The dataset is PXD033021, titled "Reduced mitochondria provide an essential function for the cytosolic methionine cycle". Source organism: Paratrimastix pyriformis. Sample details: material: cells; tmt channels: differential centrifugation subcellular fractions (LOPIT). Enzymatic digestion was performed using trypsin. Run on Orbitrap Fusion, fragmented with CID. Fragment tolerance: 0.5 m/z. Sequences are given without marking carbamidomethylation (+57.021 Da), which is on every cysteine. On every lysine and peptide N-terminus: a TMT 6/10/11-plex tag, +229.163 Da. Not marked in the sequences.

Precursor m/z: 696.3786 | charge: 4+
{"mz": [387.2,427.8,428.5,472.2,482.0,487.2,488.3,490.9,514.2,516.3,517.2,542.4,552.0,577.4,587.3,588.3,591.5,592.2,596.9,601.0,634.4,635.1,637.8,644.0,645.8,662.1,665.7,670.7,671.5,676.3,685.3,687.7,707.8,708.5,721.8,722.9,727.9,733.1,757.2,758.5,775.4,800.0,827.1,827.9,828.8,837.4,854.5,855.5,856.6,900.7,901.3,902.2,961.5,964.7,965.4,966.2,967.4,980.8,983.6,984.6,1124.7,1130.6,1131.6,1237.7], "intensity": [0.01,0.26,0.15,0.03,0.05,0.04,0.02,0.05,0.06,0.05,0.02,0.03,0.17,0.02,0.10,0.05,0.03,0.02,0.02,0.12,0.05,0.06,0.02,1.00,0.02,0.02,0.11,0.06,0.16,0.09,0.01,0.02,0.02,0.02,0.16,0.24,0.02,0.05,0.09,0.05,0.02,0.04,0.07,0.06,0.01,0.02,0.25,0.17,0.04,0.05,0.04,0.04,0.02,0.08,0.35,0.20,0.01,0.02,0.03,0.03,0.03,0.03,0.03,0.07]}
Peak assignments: 427.8 y8(2+), 490.9 b6(2+), 516.3 y4, 517.2 y4+i, 542.4 b3, 552.0 b12(3+), 587.3 y5, 588.3 y5+i, 601.0 b13(3+), 644.0 b14(3+), 665.7 b9(2+), 676.3 b15(3+), 721.8 b10(2+), 757.2 y7, 827.1 b12(2+), 854.5 y8, 855.5 y8+i, 900.7 b13(2+), 965.4 b14(2+), 983.6 y9, 1130.6 y10
Rank 1: IAQWHDPDHLPIFEPGLAELVR
Reliability: 99%
Other contenders: none
Molecular formula: C127[13C]4H197N32[15N]O34
Theoretical neutral mass: 2781.4805 Da
Intensity explained: 62%
Bonds covered: 10 of 21
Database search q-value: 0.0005
Protein: UDP-glucose 6-dehydrogenase (PAPYR_48, A0ABQ8UUQ9)
Residues: 432-453
Order taken from the database: I1-Q3, W4-D6, P7-H9, P11-I12, G16-L17, E19-R22